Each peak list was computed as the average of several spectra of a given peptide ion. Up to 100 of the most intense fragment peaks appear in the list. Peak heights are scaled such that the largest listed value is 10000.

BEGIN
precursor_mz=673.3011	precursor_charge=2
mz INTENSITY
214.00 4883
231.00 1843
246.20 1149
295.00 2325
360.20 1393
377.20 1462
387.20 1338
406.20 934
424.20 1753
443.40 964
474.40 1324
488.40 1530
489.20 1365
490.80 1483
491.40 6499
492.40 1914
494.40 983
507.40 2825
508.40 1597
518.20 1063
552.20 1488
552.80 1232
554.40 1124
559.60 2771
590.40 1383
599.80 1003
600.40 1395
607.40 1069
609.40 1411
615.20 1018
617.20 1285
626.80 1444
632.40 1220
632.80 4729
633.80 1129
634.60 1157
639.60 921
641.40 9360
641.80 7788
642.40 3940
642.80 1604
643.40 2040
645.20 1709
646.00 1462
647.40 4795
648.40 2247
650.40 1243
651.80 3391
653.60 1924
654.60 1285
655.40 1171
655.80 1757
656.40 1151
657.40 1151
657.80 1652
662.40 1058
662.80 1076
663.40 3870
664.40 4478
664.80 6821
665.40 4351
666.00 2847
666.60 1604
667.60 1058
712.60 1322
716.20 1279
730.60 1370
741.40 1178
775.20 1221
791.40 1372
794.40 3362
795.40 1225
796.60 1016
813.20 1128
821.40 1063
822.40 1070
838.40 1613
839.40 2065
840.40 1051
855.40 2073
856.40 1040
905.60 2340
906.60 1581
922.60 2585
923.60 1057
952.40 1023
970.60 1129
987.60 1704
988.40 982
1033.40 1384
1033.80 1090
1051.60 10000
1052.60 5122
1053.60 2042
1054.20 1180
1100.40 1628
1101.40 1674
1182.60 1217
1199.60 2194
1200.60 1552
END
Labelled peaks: {"1051.60": "y9+", "491.40": "y4+", "1052.60": "y9+ M+1", "647.40": "y6+", "664.40": "p-H2O++", "794.40": "y7+", "922.60": "y8+", "648.40": "y6+ M+1", "1199.60": "b10+", "855.40": "b7+", "492.40": "y4+ M+1", "424.20": "b3+", "1100.40": "b9+", "838.40": "b7-NH3+", "1200.60": "b10+ M+1", "552.20": "b4+", "377.20": "y3+", "590.40": "y5+", "795.40": "y7+ M+1", "246.20": "y2+", "923.60": "y8+ M+1", "856.40": "b7+ M+1", "952.40": "b8-NH3+", "599.80": "y10++", "406.20": "b3-H2O+"}
Candidates, best first:
1. FM[Oxidation]EQM[Oxidation]GVNMVK | 90%
2. FM[Oxidation]EQMGVNM[Oxidation]VK | 5%
The site of the modification is ambiguous.

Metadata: Taxon: Danio rerio. The method of fragmentation was CID. Fragment m/z values are accurate only to about 0.5.